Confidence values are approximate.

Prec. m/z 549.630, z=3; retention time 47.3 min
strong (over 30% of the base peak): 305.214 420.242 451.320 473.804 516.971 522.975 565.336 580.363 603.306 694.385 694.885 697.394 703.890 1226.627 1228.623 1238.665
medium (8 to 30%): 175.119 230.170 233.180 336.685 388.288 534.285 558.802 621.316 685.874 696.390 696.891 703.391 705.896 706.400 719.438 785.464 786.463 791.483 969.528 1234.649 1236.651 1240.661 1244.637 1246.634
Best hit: (tmtpro)-DNS(ph)PLREK(tmtpro), 99%
PTMs: a TMTpro tag on the N-terminus, phosphorylation on S3 and a TMTpro tag on K8; Formula: C55[13C]14H118N15[15N]4O24P; Theoretical neutral mass: 1645.8686 Da; Source protein: Zinc finger protein 318 (ZNF318, Q5VUA4); Species: Homo sapiens; Measured neutral mass: 1645.868 Da; Residues the ladder does not order: P4-R6
Annotated peaks:
y1+ +K(tmtpro)	451.32
y2+ +E	580.36
y5++ +PLR	473.80
b1+ +(tmtpro)-D	420.24
b2+ +N	534.29
y3-NH3+	719.44
y7-H3PO4++	565.34
b3-H3PO4+	603.31
precursor-H3PO4+++	516.97
tag ion	305.21

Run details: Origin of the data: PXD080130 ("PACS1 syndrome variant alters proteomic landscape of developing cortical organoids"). The sample is from Homo sapiens. The sample: material: cortical organoids. Digestion of the proteins employed trypsin. How were the spectra acquired? On Orbitrap Fusion Lumos, using HCD.